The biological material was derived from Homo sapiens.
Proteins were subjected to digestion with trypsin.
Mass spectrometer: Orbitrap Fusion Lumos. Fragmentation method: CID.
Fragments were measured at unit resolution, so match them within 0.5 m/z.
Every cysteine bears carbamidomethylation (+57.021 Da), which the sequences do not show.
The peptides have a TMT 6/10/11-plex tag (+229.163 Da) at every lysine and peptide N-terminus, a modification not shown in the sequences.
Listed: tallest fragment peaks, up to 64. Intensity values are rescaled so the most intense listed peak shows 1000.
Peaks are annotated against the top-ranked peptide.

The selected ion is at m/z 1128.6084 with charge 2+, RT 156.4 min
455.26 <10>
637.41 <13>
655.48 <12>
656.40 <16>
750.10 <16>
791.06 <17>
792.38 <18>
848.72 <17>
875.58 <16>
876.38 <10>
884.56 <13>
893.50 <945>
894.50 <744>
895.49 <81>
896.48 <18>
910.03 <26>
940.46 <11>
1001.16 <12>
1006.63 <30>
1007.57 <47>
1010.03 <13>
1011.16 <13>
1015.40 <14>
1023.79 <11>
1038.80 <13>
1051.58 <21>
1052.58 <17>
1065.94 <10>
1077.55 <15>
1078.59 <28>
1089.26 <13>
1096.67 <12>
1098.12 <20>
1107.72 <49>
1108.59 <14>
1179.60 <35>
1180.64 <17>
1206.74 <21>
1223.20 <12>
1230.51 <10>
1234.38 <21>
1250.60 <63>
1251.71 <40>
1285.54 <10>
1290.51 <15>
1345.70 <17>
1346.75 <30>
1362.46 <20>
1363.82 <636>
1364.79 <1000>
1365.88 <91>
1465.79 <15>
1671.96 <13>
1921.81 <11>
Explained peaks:
y9 1006.63
y13 1363.82
b8 1051.58
b9 1179.60
b10 1250.60
y8 or b6 893.50
b8+i 1052.58
b9+i 1180.64
b10+i 1251.71
Sequences that fit:
1. QYASLTGTQALPPLFSLGY: 0.85
Monoisotopic mass: 2255.2041 Da
Error: -0.8 ppm
Share of listed intensity explained: 41%
Cleavages seen: 4 of 18
From protein: Neutral alpha-glucosidase AB (GANAB, Q14697)
Protein positions: 378-396
Organism: Homo sapiens